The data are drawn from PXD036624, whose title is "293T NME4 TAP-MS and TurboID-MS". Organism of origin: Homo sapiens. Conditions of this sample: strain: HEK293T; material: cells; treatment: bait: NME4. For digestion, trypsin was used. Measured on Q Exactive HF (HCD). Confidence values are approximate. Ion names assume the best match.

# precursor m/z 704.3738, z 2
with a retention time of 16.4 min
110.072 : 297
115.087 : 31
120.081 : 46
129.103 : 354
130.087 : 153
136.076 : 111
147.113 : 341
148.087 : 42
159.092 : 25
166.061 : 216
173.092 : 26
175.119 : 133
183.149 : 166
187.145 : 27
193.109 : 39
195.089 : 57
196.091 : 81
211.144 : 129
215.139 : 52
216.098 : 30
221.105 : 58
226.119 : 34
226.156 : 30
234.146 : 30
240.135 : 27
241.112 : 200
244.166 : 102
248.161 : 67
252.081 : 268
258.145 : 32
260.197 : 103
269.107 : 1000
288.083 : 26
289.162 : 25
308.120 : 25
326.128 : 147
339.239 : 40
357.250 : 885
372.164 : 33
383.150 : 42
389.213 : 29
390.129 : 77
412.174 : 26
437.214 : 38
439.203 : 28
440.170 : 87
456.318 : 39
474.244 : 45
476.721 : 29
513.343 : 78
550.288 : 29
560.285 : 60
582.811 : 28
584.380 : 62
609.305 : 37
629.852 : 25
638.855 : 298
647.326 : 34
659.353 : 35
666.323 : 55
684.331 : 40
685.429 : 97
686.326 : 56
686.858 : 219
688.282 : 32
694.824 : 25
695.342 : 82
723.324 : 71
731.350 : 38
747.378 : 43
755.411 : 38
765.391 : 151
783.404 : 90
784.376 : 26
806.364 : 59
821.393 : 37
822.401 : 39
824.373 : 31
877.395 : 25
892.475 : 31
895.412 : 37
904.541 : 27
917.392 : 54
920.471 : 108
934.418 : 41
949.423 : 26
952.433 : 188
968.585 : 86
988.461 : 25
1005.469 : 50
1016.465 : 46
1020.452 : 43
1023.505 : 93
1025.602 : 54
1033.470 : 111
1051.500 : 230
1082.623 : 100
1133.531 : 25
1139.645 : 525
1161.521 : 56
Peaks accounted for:
ion	m/z
y1 +K	147.113
y2 +L	260.197
y3 +P	357.250
y4 +V	456.318
y5 +G	513.343
y6 +A	584.380
y7 +T	685.429
y10 +PSV	968.585
y11 +G	1025.602
y12 +G	1082.623
y13 +G	1139.645
y14++ +H	638.855
b2 +MH	269.107
b3 +G	326.128
b4 +G	383.150
b5 +G	440.170
b8 +PSV	723.324
b9 +T	824.373
b10 +A	895.412
b11 +G	952.433
b11++	476.721
b12 +V	1051.500
y1-H2O	129.103
y1-NH3	130.087
y3-H2O	339.239
y14-H2O++	629.852
b3-H2O	308.120
b9-H2O	806.364
b10-H2O	877.395
b10-H2O++	439.203
b11-H2O	934.418
a2	241.112
a5	412.174
a12	1023.505
internal TA	173.092
internal PL-CO	183.149
internal HG	195.089
internal PL	211.144
H immonium	110.072
Sequences that fit:
- MHGGGPSVTAGVPLK (99%)
Mods: none
Mass error: -0.7 ppm
Explained intensity: 64%
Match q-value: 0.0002
Source protein: Monofunctional C1-tetrahydrofolate synthase, mitochondrial (MTHFD1L, Q6UB35)
Position in protein: 749-763
Residues whose order the peaks leave open: P6-V8